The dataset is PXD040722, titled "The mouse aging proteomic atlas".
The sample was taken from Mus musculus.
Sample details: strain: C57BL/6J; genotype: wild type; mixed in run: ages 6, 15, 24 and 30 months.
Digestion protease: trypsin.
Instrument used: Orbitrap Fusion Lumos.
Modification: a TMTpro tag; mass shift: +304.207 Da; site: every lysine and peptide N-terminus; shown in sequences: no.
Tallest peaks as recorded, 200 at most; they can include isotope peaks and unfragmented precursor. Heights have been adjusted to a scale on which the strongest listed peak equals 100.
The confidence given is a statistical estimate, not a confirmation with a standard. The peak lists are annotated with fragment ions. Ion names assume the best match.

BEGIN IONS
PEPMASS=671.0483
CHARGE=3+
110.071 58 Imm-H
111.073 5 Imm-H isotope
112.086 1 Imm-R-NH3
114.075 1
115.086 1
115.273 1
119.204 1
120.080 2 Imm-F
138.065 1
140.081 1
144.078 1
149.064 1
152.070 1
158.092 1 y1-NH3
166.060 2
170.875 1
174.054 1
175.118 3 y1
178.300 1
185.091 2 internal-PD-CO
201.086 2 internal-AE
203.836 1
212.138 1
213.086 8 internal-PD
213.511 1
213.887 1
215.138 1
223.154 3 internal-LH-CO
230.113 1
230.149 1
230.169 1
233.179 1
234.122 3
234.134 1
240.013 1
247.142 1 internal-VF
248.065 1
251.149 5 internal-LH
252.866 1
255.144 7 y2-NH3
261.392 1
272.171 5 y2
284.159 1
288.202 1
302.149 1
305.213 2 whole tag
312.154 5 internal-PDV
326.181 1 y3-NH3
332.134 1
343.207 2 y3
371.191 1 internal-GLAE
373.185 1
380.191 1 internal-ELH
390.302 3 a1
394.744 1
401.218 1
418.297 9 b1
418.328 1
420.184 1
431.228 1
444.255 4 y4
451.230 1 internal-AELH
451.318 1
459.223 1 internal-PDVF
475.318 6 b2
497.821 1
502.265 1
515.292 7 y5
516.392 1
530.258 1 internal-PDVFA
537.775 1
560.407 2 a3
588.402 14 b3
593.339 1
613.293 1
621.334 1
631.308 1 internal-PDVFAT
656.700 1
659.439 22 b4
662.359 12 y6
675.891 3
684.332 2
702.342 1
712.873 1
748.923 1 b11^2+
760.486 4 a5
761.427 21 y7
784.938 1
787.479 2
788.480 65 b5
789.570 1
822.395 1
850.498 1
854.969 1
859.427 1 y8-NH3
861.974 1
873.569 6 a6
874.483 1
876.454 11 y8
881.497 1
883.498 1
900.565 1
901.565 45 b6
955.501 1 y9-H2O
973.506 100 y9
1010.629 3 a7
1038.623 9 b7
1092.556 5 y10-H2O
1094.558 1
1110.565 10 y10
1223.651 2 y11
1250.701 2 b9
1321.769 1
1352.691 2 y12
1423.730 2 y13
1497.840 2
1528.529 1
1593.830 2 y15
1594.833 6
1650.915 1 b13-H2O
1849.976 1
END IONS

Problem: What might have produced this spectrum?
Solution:
  IGLAELHPDVFATAPR - 99%

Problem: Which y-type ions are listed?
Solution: y1, y2, y3, y4, y5, y6, y7, y8, y9, y10, y11, y12, y13 and y15.

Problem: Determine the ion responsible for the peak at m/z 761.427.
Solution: You are looking at y7 at m/z 761.427, which corresponds to the last 7 residues (VFATAPR), charge 1+.